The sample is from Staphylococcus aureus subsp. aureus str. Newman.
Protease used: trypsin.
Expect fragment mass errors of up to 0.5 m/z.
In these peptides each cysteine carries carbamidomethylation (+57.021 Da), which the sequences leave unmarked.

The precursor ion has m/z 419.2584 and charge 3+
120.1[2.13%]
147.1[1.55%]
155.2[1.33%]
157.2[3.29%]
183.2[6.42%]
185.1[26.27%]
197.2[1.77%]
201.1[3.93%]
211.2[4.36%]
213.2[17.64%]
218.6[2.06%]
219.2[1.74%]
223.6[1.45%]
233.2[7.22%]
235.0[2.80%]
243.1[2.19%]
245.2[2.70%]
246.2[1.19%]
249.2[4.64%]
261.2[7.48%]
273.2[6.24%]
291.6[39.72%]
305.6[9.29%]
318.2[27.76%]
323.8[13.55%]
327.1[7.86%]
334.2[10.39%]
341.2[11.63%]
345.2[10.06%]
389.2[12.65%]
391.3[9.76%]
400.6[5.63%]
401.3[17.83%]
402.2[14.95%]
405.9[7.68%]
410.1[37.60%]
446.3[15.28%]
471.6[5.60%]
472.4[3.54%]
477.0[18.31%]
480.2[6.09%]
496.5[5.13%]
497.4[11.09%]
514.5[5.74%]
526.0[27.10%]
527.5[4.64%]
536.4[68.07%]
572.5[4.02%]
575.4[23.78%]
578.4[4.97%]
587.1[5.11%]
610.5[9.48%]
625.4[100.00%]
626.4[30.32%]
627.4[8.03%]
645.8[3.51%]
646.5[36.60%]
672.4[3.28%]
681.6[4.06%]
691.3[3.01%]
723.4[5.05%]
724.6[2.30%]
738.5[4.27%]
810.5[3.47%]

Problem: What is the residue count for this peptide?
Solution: It contains 12 residues.

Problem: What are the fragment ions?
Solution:
b2+	185.1
b5++	249.2
y6++	323.8
b7++	341.2
b8++	405.9
y4+	446.3
b5+	497.4
y10++	536.4
y5+	575.4
b6+	610.5
y6+	646.5
b7+	681.6
b8+	810.5

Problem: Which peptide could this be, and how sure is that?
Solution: {"AIKSPLAEISVK": 0.99}

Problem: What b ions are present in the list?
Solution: b2, b5, b6, b7 and b8.

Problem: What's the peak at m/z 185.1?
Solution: m/z 185.1 is assigned as b2+, that is, the first 2 residues (AI), charge 1+.

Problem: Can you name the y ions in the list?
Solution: y4, y5, y6 and y10.